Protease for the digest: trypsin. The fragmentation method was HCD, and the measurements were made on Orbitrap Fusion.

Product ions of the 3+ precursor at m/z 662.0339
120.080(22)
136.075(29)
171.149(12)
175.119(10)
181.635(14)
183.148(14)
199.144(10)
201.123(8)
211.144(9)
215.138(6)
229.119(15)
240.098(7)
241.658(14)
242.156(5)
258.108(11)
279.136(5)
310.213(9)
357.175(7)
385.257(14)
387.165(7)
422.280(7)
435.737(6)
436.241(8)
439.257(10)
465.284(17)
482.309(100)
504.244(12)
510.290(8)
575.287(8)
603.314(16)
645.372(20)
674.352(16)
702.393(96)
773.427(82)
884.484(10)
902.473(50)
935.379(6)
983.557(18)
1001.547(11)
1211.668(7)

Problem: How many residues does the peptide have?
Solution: It contains 18 residues.

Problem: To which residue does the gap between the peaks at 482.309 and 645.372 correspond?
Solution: The interval measures 163.063 and matches tyrosine (Y), residue mass 163.063.

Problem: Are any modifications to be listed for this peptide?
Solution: Negative.

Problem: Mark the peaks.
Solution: y1 +R (175.12); y3 +PL (385.26); y4 +P (482.31); y4^2 (241.66); y5 +Y (645.37); y8 +EAG (902.47); y9 +V (1001.55); b2 +VV (199.14); b5 +EQF (603.31); b7 +VA (773.43); b9 +PL (983.56); b11 +VE (1211.67); y4-NH3 (465.28); y16-H2O^2 (884.48); a2 (171.15); int PL-CO (183.15); int VE-CO (201.12); int PL (211.14); int VE (229.12); int EQ-H2O (240.10); int EQ (258.11); int PLV (310.21); int VEQ (357.18); int PLVE (439.26); int VEQF (504.24); int PLVEA (510.29); imm(F) (120.08); imm(Y) (136.08)

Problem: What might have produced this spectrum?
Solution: VVEQFVAPLVEAGYPPLR
Assignment confidence: 0.99

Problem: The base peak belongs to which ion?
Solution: The peak at m/z 482.309 is the ion y4, which here means the last 4 residues (PPLR), charge 1+.